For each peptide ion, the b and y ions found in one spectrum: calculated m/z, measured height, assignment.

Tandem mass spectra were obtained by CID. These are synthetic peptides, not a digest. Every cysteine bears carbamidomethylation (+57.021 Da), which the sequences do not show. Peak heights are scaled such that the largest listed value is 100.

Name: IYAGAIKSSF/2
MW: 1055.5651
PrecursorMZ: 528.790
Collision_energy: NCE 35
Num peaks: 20
166.086 3 y1
253.118 2 y2
277.155 39 b2
340.150 2 y3
348.192 14 b3
390.716 2 y8 2+
405.213 2 b4
446.250 1 b9 2+
468.245 14 y4
472.248 4 y9 2+
476.250 17 b5
581.329 19 y5
589.334 10 b6
652.366 6 y6
709.388 30 y7
717.429 4 b7
780.425 100 y8
804.461 3 b8
891.493 9 b9
943.488 5 y9

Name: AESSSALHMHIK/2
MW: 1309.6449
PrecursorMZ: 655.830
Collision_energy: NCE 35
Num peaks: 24
201.087 3 b2
260.197 10 y2
288.119 4 b3
397.256 21 y3
425.242 2 y7 2+
462.183 4 b5
468.758 8 y8 2+
512.274 22 y9 2+
526.235 21 b10 2+
528.296 39 y4
533.220 6 b6
555.790 100 y10 2+
582.777 34 b11 2+
620.311 19 y11 2+
665.355 41 y5
778.439 33 y6
783.363 26 b8
849.476 23 y7
914.404 25 b9
936.508 18 y8
1023.540 10 y9
1051.463 33 b10
1110.572 21 y10
1164.547 36 b11

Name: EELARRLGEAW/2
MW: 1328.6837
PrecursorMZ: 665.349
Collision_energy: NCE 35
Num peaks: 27
205.097 15 y1
259.092 6 b2
276.134 9 y2
300.161 1 b5 2+
372.177 1 b3
378.212 3 b6 2+
405.177 2 y3
434.754 2 b7 2+
443.214 8 b4
444.246 6 y7 2+
462.198 4 y4
463.264 11 b8 2+
479.764 2 y8 2+
527.786 65 b9 2+
536.307 100 y9 2+
563.304 31 b10 2+
575.282 2 y5
599.315 9 b5
600.828 72 y10 2+
731.383 13 y6
755.416 4 b6
868.500 2 b7
887.485 2 y7
958.522 4 y8
1054.564 6 b9
1071.606 3 y9
1125.601 10 b10

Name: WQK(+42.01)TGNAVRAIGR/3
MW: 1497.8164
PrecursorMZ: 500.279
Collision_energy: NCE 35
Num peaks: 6
428.759 1 y8 2+
457.270 11 y9 2+
485.251 6 b3
507.794 22 y10 2+
572.363 100 y5
586.298 1 b4

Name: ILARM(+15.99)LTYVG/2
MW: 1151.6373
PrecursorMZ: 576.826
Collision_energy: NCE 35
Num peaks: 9
175.108 2 y2
338.171 4 y3
439.219 3 y4
489.776 37 b8 2+
539.310 100 b9 2+
714.433 6 b6
815.481 12 b7
926.476 4 y8
978.544 29 b8

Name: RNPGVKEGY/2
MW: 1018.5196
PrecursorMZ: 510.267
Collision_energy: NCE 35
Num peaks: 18
182.081 25 y1
213.116 1 b4 2+
239.103 9 y2
271.151 29 b2
326.669 2 y6 2+
368.145 8 y3
375.195 1 y7 2+
391.219 100 b7 2+
419.730 53 b8 2+
425.226 11 b4
496.240 52 y4
524.294 88 b5
595.309 3 y5
652.389 91 b6
749.383 25 y7
781.432 13 b7
838.453 3 b8
863.426 4 y8

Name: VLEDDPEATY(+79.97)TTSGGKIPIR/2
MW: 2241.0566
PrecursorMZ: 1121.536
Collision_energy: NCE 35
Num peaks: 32
342.202 1 b3
385.256 28 y3
498.340 9 y4
572.256 5 b5
626.435 1 y5
683.456 4 y6
687.345 2 y12 2+
722.863 10 y13 2+
740.478 10 y7
787.385 14 y14 2+
798.352 3 b7
827.510 15 y8
835.911 100 y15 2+
869.389 4 b8
872.869 1 b16 2+
893.425 20 y16 2+
928.557 10 y9
929.411 3 b17 2+
950.938 10 y17 2+
970.436 3 b9
1015.459 5 y18 2+
1029.605 17 y10
1072.001 40 y19 2+
1213.466 2 b10
1272.635 12 y11
1314.514 1 b11
1373.682 14 y12
1444.720 14 y13
1573.762 2 y14
1670.815 19 y15
1744.731 2 b16
1857.815 11 b17

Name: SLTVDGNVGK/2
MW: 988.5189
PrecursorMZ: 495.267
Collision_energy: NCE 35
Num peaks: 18
147.113 1 y1
201.123 32 b2
204.134 9 y2
302.171 22 b3
303.203 6 y3
395.209 22 y8 2+
401.239 27 b4
417.246 7 y4
451.751 4 y9 2+
474.267 26 y5
516.266 8 b5
573.288 2 b6
589.294 66 y6
687.331 1 b7
688.362 56 y7
786.399 6 b8
789.410 100 y8
843.421 2 b9

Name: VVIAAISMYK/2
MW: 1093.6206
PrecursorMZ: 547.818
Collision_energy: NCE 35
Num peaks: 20
199.144 28 b2
310.176 9 y2
312.228 15 b3
356.689 2 y6 2+
383.265 14 b4
392.207 5 y7 2+
441.217 12 y3
448.749 32 y8 2+
454.302 21 b5
498.283 6 y9 2+
528.249 36 y4
567.386 14 b6
641.333 23 y5
654.419 11 b7
712.370 31 y6
783.407 41 y7
785.459 6 b8
896.491 100 y8
948.522 13 b9
995.559 2 y9

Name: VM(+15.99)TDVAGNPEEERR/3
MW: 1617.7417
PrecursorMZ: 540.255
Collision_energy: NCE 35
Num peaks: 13
166.114 13 y2 2+
230.635 5 y3 2+
247.111 11 b2
331.220 1 y2
348.159 2 b3
463.186 3 b4
493.736 9 y8 2+
529.255 13 y9 2+
562.254 1 b5
578.789 14 y10 2+
636.302 14 y11 2+
686.826 100 y12 2+
760.344 12 y13 2+

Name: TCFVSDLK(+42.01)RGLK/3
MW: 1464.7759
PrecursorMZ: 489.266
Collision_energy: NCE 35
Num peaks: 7
262.086 9 b2
378.758 5 y6 2+
409.154 2 b3
479.788 7 y8 2+
529.322 11 y9 2+
602.856 100 y10 2+
682.871 9 y11 2+

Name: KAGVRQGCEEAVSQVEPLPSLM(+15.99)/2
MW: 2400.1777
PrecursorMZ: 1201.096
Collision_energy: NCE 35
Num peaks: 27
463.222 58 y4
512.330 2 b5
576.306 2 y5
673.359 40 y6
800.399 4 b15 2+
802.401 11 y7
864.920 11 b16 2+
901.470 2 y8
913.447 4 b17 2+
969.989 51 b18 2+
986.484 11 b9
1018.515 7 b19 2+
1029.529 4 y9
1062.031 11 b20 2+
1101.530 7 y20 2+
1115.526 18 b10
1116.561 16 y10
1118.573 56 b21 2+
1137.049 31 y21 2+
1186.563 7 b11
1285.632 51 b12
1286.666 13 y12
1372.664 9 b13
1500.722 16 b14
1599.791 51 b15
1728.833 100 b16
1938.970 69 b18

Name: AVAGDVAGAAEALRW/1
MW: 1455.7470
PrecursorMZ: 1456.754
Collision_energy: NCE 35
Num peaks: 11
545.319 8 y4
816.436 2 y7
873.458 3 y8
912.442 1 b11
944.495 3 y9
983.479 1 b12
1043.563 100 y10
1158.590 3 y11
1215.612 2 y12
1252.664 15 b14
1286.649 3 y13